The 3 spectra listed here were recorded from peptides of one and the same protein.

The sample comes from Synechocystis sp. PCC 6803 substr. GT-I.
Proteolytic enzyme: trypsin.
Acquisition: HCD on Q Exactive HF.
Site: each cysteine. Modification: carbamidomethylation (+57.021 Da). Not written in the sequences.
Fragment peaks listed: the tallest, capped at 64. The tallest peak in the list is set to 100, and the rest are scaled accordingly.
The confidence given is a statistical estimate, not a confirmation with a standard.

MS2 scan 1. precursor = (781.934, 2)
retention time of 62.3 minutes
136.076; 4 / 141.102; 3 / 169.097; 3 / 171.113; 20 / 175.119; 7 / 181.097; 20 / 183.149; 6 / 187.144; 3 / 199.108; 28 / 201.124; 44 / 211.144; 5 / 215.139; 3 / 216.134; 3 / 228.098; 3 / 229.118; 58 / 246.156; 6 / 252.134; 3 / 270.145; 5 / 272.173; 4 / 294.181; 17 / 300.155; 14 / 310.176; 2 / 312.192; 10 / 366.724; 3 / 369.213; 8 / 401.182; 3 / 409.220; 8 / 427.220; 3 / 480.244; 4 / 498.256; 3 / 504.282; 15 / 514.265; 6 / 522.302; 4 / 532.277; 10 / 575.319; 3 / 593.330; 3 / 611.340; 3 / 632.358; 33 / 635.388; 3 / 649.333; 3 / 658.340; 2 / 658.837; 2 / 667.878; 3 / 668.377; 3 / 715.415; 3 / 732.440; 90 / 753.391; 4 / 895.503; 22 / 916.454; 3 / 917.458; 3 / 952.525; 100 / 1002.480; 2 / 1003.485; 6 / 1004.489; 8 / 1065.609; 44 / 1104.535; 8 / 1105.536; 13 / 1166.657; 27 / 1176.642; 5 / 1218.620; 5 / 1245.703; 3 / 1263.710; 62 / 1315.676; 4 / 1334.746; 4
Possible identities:
#1 DLAPTLGYPLLYAR - confident, 99%
Explained peaks: 136.076: imm. Y, 141.102: int AP-CO, 169.097: int AP, 171.113: int LG, 175.119: y1, 181.097: int PT-H2O, 183.149: int PL-CO, 187.144: int TL-CO, 199.108: int PT, 201.124: a2, 211.144: int PL, 215.139: int TL, 229.118: b2, 246.156: y2, 252.134: int APT-H2O, 270.145: int APT, 294.181: int PTL-H2O, 300.155: b3, 312.192: int PTL, 369.213: int PTLG, 409.220: y3, 480.244: b5-H2O, 498.256: b5, 522.302: y4, 532.277: int PTLGY, 575.319: y10-NH3^2, 593.330: b6-H2O, 611.340: b6, 632.358: y11^2, 635.388: y5, 667.878: y12^2, 668.377: y12^2 isotope, 715.415: y6-NH3, 732.440: y6, 895.503: y7, 952.525: y8, 1065.609: y9, 1166.657: y10, 1245.703: y11-H2O, 1263.710: y11, 1334.746: y12

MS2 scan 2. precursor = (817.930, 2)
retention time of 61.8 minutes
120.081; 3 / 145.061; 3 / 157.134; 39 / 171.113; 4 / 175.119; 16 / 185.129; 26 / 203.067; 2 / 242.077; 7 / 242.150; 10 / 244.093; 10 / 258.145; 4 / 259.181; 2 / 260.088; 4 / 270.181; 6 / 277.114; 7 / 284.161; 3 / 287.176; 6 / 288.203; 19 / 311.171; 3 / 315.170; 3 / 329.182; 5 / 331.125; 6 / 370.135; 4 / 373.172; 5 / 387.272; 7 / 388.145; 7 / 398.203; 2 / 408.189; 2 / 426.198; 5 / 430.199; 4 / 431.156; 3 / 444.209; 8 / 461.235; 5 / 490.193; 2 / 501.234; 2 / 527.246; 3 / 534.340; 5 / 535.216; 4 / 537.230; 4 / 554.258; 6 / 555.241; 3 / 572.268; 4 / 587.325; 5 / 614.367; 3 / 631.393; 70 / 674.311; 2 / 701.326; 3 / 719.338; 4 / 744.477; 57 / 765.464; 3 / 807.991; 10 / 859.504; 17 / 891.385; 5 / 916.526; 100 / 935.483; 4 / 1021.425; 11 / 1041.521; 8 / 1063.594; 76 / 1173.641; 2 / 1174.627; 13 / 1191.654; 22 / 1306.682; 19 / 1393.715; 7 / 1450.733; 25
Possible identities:
#1 ALGSDQFGDLPFVLR - confident, 99%
Explained peaks: 120.081: imm. F, 145.061: int GS, 157.134: a2, 171.113: int LG, 175.119: y1, 185.129: b2, 203.067: int SD, 242.077: int GSD-H2O, 242.150: b3, 244.093: int DQ, 258.145: int LGS, 260.088: int GSD, 288.203: y2, 311.171: b4-H2O, 329.182: b4, 331.125: int SDQ, 373.172: int LGSD, 387.272: y3, 388.145: int GSDQ, 426.198: b5-H2O, 444.209: b5, 534.340: y4, 554.258: b6-H2O, 555.241: b6-NH3, 572.268: b6, 587.325: y10-H2O^2, 614.367: y5-NH3, 631.393: y5, 701.326: b7-H2O, 719.338: b7, 744.477: y6, 859.504: y7, 891.385: b9, 916.526: y8, 1063.594: y9, 1173.641: y10-H2O, 1174.627: y10-NH3, 1191.654: y10, 1306.682: y11, 1393.715: y12, 1450.733: y13

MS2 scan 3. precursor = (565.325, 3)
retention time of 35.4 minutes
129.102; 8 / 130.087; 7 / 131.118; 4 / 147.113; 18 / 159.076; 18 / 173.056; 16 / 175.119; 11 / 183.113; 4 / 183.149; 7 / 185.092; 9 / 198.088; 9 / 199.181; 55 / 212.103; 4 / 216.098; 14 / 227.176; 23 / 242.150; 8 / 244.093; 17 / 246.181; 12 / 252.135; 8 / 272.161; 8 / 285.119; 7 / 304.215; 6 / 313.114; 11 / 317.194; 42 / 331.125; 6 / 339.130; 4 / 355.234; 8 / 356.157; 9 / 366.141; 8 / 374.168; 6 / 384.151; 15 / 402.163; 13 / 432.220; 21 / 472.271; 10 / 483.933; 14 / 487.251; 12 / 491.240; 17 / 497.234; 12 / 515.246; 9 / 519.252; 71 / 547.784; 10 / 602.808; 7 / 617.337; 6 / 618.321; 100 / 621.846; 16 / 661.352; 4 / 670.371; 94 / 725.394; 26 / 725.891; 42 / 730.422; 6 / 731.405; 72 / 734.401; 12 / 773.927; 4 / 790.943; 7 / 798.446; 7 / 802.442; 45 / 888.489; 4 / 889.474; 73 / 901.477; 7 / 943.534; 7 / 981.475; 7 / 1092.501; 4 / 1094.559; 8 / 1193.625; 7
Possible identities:
#1 ILQPLADDRNAQLVK - confident, 99%
Explained peaks: 129.102: y1-H2O, 130.087: y1-NH3, 147.113: y1, 199.181: a2, 227.176: b2, 246.181: y2, 355.234: b3, 472.271: y8^2, 621.846: y11^2, 670.371: y12^2, 725.394: y13-H2O^2, 725.891: y13-NH3^2, 734.401: y13^2, 790.943: y14^2, 943.534: y8

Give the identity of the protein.
Sll1528 protein (sll1528, P74358).

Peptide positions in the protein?
ILQPLADDRNAQLVK (448-462), ALGSDQFGDLPFVLR (547-561), DLAPTLGYPLLYAR (673-686).

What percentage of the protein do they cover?
A total of 44 of 996 residues (4%).